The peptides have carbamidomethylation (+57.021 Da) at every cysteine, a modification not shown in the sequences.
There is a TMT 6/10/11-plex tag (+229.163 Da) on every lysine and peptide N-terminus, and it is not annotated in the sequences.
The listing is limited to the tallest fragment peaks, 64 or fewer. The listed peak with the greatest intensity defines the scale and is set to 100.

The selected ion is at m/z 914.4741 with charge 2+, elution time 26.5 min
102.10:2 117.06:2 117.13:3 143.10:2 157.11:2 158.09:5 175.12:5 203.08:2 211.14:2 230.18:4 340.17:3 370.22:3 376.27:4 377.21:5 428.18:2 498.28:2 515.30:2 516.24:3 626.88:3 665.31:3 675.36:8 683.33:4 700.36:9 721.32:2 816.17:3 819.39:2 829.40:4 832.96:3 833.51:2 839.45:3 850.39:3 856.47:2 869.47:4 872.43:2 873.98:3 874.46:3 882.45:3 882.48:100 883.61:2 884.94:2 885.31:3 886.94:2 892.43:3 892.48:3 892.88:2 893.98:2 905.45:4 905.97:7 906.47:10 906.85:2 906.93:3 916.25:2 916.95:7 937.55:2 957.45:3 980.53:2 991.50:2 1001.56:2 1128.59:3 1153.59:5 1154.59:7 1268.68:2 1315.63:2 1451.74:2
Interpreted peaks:
ion	m/z
y6	700.36
y7	829.40
y8	957.45
y10	1153.59
y13	1451.74
b1	377.21
b4	675.36
b8	1128.59
y1-NH3	158.09
y6-NH3	683.33
b2-CH4SO	370.22
b3-CH4SO	498.28
prec-CH4SO++	882.48
prec-NH3++	905.97
prec-NH3++ isotope	906.47
y10 isotope	1154.59
Match: M[+15.9949]GQLPVQEPAEEVR (strong)
Modified residues: oxidation on M1 | Elemental formula: C75[13C]4H131N20[15N]O26S | Precursor mass error: -3.4 ppm | Share of listed intensity explained: 58% | Backbone bonds with an ion: 5 of 13 | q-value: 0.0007 | Source protein: Dynein axonemal assembly factor 5 TPR repeats domain-containing protein (HaLaN_05775, A0A699YLS4) | Protein positions: 42-55

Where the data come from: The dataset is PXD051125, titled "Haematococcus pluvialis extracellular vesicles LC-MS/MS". The study profiles the proteins of extracellular vesicles isolated from the culture medium of the microalga Haematococcus pluvialis at three growth stages (green vegetative motile, green nonmotile, red nonmotile cyst), grown under high light and sodium acetate stress. Two biological replicates per stage were TMT-labelled, pooled, and fractionated by HPLC before LC-MS/MS. The sample: organism: Haematococcus pluvialis; material: extracellular vesicles from culture medium; treatment: high light (350 µmol/m2/s) and sodium acetate (45 mM) stress; extract: exosome protein extraction kit, tryptic peptides; method: TMT labelling, HPLC fractionation, LC-MS/MS. Cleavage enzyme: trypsin.